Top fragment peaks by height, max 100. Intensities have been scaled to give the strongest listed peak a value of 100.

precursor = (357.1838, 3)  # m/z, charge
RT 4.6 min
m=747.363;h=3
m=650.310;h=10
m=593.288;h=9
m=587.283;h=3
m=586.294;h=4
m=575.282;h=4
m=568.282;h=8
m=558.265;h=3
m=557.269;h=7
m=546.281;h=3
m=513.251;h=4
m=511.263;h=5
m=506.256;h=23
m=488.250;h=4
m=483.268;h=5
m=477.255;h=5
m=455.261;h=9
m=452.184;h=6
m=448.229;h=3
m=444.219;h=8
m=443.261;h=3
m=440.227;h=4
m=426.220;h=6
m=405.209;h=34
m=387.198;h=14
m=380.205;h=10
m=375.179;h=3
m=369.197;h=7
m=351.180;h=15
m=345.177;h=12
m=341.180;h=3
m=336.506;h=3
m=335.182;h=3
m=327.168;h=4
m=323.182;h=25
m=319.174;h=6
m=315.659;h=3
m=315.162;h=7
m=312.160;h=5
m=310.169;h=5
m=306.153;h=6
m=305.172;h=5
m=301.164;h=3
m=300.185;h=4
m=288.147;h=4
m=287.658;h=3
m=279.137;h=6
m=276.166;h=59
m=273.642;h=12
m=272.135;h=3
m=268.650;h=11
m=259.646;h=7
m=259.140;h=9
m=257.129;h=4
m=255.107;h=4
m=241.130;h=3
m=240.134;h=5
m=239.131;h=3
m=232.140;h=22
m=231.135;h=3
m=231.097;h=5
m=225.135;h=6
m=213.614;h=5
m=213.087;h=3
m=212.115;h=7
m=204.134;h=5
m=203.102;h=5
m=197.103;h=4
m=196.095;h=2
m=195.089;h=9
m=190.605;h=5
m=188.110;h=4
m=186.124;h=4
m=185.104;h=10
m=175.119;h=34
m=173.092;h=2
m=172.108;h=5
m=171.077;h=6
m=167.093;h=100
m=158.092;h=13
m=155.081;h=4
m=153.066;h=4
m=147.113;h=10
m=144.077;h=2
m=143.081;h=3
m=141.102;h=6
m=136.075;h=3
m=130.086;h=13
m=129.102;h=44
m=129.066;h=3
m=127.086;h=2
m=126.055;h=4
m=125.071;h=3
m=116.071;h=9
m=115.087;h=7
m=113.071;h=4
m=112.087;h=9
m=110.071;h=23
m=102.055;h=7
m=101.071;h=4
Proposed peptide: [Carbamidomethyl]-HKPGSTETR
Est. probability: 75%
Could also be: H[Carbamidomethyl]KPGSTETR (15%)
Species: Mus musculus
Measured neutral mass: 1068.530 Da
Labelled peaks for the leading candidate: 102.055: immonium E, 110.071: immonium H, 112.087: immonium R-NH3, 127.086: internal PG-CO, 155.081: internal PG, 158.092: y1-NH3, 167.093: a1, 175.119: y1, 195.089: b1, 203.102: internal TE-CO, 213.087: internal TE-H2O, 231.097: internal TE, 239.131: b4++, 259.140: y2-NH3, 273.642: b5-H2O++, 276.166: y2, 305.172: b2-H2O, 306.153: b2-NH3, 323.182: b2, 351.180: precursor-H2O+++, 387.198: y3-H2O, 405.209: y3, 477.255: b4, 488.250: y4-H2O, 506.256: y4, 546.281: b5-H2O, 575.282: y5-H2O, 593.288: y5, 650.310: y6, 747.363: y7

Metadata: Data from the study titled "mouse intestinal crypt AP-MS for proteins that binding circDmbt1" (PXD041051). This one is from Mus musculus. Proteins were subjected to digestion with trypsin. Spectra were acquired by HCD fragmentation; the instrument was Q Exactive.